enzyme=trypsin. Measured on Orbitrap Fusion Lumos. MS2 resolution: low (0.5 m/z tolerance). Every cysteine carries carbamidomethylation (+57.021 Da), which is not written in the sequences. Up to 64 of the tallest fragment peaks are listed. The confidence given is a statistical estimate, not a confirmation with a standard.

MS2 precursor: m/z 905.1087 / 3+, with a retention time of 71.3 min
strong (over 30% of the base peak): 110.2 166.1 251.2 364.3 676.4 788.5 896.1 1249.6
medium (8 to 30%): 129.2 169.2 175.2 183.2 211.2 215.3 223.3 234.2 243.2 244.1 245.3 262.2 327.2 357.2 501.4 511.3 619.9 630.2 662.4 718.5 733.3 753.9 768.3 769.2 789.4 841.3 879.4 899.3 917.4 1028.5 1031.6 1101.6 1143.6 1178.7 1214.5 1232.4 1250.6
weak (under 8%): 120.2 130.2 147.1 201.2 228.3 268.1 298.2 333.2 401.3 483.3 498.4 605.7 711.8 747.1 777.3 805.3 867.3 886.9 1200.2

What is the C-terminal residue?
R, arginine.

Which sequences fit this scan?
IHLFM(+15.99)GGVGNDGHIAFNEPASSLASR
Confidence: very strong, 99%

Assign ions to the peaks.
110.2 -> imm(H), 120.2 -> imm(F), 175.2 -> y1, 223.3 -> a2, 244.1 -> y2-H2O, 251.2 -> b2, 262.2 -> y2, 333.2 -> y3, 364.3 -> b3, 511.3 -> b4, 676.4 -> b13²⁺, 733.3 -> b14²⁺, 768.3 -> b15²⁺, 788.5 -> y8, 789.4 -> y8 isotope, 917.4 -> y9, 1028.5 -> y21²⁺, 1031.6 -> y10, 1178.7 -> y11, 1214.5 -> b12, 1232.4 -> y24²⁺, 1249.6 -> y12, 1250.6 -> y12 isotope

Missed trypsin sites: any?
Missed sites: 0.

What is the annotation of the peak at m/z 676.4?
The ion observed at m/z 676.4 is b13²⁺. It represents the first 13 residues (IHLFMGGVGNDGH), charge 2+.

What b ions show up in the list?
b2, b3, b4, b12, b13, b14 and b15.